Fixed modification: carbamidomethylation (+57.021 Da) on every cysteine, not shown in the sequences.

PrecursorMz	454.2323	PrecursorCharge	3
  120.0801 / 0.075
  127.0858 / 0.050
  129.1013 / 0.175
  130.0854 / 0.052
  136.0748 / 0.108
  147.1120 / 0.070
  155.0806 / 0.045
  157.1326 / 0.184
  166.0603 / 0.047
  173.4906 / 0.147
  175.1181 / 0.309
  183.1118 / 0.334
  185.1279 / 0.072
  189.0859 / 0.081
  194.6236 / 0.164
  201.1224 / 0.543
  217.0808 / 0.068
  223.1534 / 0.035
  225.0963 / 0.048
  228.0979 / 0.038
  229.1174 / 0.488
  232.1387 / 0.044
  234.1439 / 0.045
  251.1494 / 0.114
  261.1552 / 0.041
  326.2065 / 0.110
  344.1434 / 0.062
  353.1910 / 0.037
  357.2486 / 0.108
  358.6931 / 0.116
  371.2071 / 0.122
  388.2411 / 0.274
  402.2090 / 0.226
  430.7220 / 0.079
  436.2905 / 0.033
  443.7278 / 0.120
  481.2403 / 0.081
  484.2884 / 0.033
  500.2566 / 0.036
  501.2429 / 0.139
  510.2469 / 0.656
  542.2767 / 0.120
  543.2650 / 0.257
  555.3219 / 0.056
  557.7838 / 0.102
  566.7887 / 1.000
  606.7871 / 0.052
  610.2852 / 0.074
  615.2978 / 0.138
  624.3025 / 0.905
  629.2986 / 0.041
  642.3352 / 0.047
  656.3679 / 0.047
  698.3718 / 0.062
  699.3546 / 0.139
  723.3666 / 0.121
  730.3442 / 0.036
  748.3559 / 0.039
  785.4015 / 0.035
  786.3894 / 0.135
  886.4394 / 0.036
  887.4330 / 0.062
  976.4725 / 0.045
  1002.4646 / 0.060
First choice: LDLDTSGVGDGRR
Posterior probability: 0.99
Molecular formula: C54H93N19O22; Calculated monoisotopic mass: 1359.6743 Da; Mass error: +0.6 ppm; Intensity explained: 69%; Protein: Sialoadhesin (Siglec1, Q62230); Protein positions: 608-620; Taxon: Mus musculus; Order not fixed by the main ion series: D4-T5, G7-D10, G11-R12
What each peak is:
175.1181: y(1)
189.0859: internal TS
194.6236: y(3)^2+
201.1224: a(2)
217.0808: internal DT
229.1174: b(2)
344.1434: internal DLD
358.6931: y(7)^2+
388.2411: y(3)
402.2090: y(8)^2+
443.7278: y(9)-18^2+
501.2429: y(10)-18^2+
510.2469: y(10)^2+
542.2767: y(5)-18
543.2650: y(5)-17
557.7838: y(11)-18^2+
566.7887: y(11)^2+
615.2978: y(12)-18^2+
624.3025: y(12)^2+
642.3352: y(6)-17
698.3718: y(7)-18
699.3546: y(7)-17
785.4015: y(8)-18
786.3894: y(8)-17
886.4394: y(9)-18
887.4330: y(9)-17
1002.4646: y(10)-17

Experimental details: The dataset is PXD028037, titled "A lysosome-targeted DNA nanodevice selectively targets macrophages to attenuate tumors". Derived from Mus musculus. Peptides were generated by digestion with trypsin. Peptides were fragmented with HCD and the spectra were recorded on Orbitrap Fusion Lumos.